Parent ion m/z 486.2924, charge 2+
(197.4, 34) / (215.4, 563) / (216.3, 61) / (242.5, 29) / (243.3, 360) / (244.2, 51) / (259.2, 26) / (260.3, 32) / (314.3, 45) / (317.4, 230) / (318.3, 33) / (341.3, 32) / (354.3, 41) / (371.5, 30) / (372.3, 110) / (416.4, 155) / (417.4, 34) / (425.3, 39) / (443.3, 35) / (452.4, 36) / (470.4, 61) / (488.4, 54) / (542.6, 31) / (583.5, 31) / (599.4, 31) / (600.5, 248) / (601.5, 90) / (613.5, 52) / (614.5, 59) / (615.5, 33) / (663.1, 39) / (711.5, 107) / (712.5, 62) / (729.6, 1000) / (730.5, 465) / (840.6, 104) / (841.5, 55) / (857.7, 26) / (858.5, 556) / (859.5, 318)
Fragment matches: y2 +IK = 260.3, y3 +G = 317.4, y4 +V = 416.4, y6 +LA = 600.5, y7 +E = 729.6, y8 +E = 858.5, b2 +LE = 243.3, b3 +E = 372.3, y5-NH3 = 470.4, y6-NH3 = 583.5, y7-H2O = 711.5, y8-H2O = 840.6, b3-H2O = 354.3, a2 = 215.4, y4+i = 417.4, y6+i = 601.5, y7+i = 730.5, y8+i = 859.5
Candidate sequences:
1. LEELAVGIK [99%]
Modified residues: none | Chemical formula: C44H78N10O14 | Calculated mass: 970.5699 Da | Explained intensity: 83% | Cleavages seen: 6 of 8 | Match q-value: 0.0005 | Measured neutral mass: 970.570 Da

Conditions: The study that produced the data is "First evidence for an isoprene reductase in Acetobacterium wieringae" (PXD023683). Sample conditions: organism: enrichment culture (Acetobacterium wieringae and Comamonas sp.); material: cells; medium: H2/bicarbonate minimal medium; treatment: no isoprene; time: 10 days. Enzymatic digestion was performed using trypsin. Tandem mass spectra were obtained on Orbitrap Fusion Lumos by means of HCD fragmentation. Fragment tolerance: 0.5 m/z.